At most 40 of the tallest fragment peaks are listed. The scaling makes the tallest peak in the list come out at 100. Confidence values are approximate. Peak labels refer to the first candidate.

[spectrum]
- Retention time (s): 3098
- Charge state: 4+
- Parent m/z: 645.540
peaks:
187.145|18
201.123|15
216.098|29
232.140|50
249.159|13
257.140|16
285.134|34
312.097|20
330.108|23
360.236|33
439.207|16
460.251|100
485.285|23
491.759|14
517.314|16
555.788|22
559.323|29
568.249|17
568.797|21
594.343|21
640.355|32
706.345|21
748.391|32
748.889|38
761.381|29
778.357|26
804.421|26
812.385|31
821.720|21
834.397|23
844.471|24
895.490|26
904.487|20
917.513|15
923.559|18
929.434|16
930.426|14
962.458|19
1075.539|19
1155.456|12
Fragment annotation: 804.421 (y6); 917.513 (y7); 812.385 (y12++); 285.134 (b2); 439.207 (b4); 568.249 (b5); 257.140 (a2)
Call: HFPGEDGDTDEEFWIKEDEKR
Certainty: probable, 90%
Molecular formula: C113H159N29O41
Theoretical neutral mass: 2578.1248 Da
Share of listed intensity explained: 16%
From protein: Chromatin remodeling regulator CECR2 (Cecr2, E9Q2Z1)
Location: 518-538
Observed mass: 2578.131 Da
Order taken from the database: H1-F2, P3-G4, D6-T9, D10-W14, K16-R21

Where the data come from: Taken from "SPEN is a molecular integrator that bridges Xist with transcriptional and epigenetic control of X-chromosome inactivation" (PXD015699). Sample origin: Mus musculus. Sample details: material: nuclear extract; extract: GFP-trap immunoprecipitate. For digestion, trypsin was used. Acquired on Q Exactive HF-X with HCD.